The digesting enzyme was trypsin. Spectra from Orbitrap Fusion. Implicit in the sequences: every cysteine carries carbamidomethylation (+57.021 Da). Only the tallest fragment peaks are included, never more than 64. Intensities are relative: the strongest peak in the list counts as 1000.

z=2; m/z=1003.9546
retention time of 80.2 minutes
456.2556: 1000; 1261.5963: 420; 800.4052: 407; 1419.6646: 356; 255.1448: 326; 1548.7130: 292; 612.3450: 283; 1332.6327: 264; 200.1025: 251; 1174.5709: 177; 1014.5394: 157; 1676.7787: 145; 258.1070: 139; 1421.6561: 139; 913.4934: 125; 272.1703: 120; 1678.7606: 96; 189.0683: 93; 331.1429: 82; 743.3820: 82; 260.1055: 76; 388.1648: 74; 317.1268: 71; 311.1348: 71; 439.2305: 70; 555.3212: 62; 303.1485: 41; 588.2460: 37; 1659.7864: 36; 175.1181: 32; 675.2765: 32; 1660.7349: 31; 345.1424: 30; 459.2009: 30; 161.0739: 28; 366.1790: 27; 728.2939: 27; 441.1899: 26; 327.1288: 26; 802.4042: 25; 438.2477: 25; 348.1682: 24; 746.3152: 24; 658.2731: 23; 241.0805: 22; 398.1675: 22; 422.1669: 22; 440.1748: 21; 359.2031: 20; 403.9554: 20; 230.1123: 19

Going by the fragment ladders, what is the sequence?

A precursor at m/z 1003.9546 with charge 2+ means a neutral mass of 2005.895 Da.

y ions, from the C-terminus, starting at water plus a proton (19.018):
y1 175.1181: +156.1003 = R
y2 272.1703: +97.0522 = P
y3 359.2031: +87.0328 = S
y4 456.2556: +97.0525 = P
y5 555.3212: +99.0656 = V
y6 612.3450: +57.0238 = G
y7 743.3820: +131.0370 = M
y8 800.4052: +57.0232 = G
y9 913.4934: +113.0882 = L/I
y10 1014.5394: +101.0460 = T
y11 1174.5709: +160.0315 = C(+57.02)
y12 1261.5963: +87.0254 = S
y13 1332.6327: +71.0364 = A
y14 1419.6646: +87.0319 = S
y15 1548.7130: +129.0484 = E
y16 1676.7787: +128.0657 = Q
Step from the final y ion to the whole peptide (MH+): 330.12 = unidentified residues

From a start of one proton (1.007), the b ions read from the N-terminal end:
b ion 200.1025: +199.0952 = a gap that fits A + Q (order open)
b ion 331.1429: +131.0404 = M
b ion 459.2009: +128.0580 = Q
b ion 588.2460: +129.0451 = E
b ion 675.2765: +87.0305 = S
b ion 746.3152: +71.0387 = A

Partial sequence: {199.0952}MQESASCTLGMGVPSPR. L = Leu or Ile.

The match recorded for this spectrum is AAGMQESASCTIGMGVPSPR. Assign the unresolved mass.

199.0952: AAG, 199.096 by calculation
Peptide mass: 2005.902 Da (calculated).

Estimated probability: 99%
Assigned peaks:
y1 +R 175.12
y2 +P 272.17
y3 +S 359.20
y4 +P 456.26
y5 +V 555.32
y6 +G 612.35
y7 +M 743.38
y8 +G 800.41
y9 +I 913.49
y10 +T 1014.54
y11 +C 1174.57
y12 +S 1261.60
y13 +A 1332.63
y14 +S 1419.66
y15 +E 1548.71
y16 +Q 1676.78
b3 +AAG 200.10
b4 +M 331.14
b5 +Q 459.20
b6 +E 588.25
b7 +S 675.28
b8 +A 746.32
y2-NH3 255.14
y4-H2O 438.25
y4-NH3 439.23
b5-H2O 441.19
b8-H2O 728.29
a4 303.15
int GM-CO 161.07
int GM 189.07
int QE-CO 230.11
int QE 258.11
int MQ 260.11
int GMQ 317.13
int QES-H2O 327.13
int QES 345.14
int AGMQ 388.16